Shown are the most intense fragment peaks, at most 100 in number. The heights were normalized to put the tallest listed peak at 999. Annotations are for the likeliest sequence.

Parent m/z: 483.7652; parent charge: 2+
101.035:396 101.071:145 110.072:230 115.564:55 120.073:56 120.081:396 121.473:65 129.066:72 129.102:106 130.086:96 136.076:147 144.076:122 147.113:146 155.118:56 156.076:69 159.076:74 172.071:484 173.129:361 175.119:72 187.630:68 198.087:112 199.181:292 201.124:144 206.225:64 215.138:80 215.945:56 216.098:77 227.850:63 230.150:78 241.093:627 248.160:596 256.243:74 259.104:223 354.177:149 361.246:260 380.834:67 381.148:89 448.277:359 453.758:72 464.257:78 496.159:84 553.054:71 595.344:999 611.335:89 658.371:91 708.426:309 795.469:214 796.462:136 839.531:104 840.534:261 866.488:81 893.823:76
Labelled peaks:
147.113  y(1) +K
248.160  y(2) +T
361.246  y(3) +I
448.277  y(4) +S
595.344  y(5) +F
708.426  y(6) +L
795.469  y(7) +S
866.488  y(8) +A
101.035  b(1) +[+43.0058]-G
172.071  b(2) +A
259.104  b(3) +S
129.102  y(1)-H2O
130.086  y(1)-NH3
230.150  y(2)-H2O
241.093  b(3)-H2O
354.177  b(4)-H2O
144.076  a(2)
159.076  internal AS
173.129  internal SL-CO
201.124  internal SL
215.138  internal IT
120.081  F immonium
Top hit: [+43.0058]-GASLFSITK
Confidence: 90%
PTMs: carbamylation on the N-terminus
Calculated monoisotopic mass: 965.5182 Da
Intensity explained: 68%
Source protein: Plasminogen (PLG, P12545)
Position in protein: 30-38
Neutral mass: 965.516 Da
Order not fixed by the main ion series: none

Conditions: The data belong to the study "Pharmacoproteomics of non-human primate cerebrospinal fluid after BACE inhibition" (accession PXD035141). The origin of the sample is Macaca mulatta. Experimental condition: material: cerebrospinal fluid. Enzyme used for proteolysis: trypsin. Acquisition details: instrument Q Exactive, fragmentation HCD.